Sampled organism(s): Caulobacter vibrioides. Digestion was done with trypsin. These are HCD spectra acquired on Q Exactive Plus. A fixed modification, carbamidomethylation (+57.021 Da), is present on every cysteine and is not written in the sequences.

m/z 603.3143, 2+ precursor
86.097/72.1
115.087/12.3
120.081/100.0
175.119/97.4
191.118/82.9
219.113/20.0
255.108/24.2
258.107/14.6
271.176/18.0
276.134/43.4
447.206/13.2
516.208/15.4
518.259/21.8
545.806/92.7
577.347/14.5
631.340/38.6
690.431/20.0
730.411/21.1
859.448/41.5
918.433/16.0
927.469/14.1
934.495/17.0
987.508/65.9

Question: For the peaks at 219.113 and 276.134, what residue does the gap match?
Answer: The difference is 57.021, which corresponds to glycine (G), residue mass 57.021.

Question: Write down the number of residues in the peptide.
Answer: A total of 11 residues.

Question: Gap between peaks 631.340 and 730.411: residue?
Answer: Observed difference: 99.071. Matching residue: valine (V). Residue mass: 99.068.

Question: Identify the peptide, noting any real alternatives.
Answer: AFGAEVIVEDR [confident, 99%]

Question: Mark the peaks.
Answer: immonium L/I at 86.10 | immonium F at 120.08 | y1 at 175.12 | a2 at 191.12 | b2 at 219.11 | internal GAE at 258.11 | b3 at 276.13 | y4 at 518.26 | y5 at 631.34 | y6 at 730.41 | y7 at 859.45 | y9 at 987.51
Probably co-isolated: DREDLAFALR, charge 2, m/z 603.32; its peaks: b4 at 516.21 | y5 at 577.35 | y6 at 690.43 | b8 at 918.43 | y8 at 934.50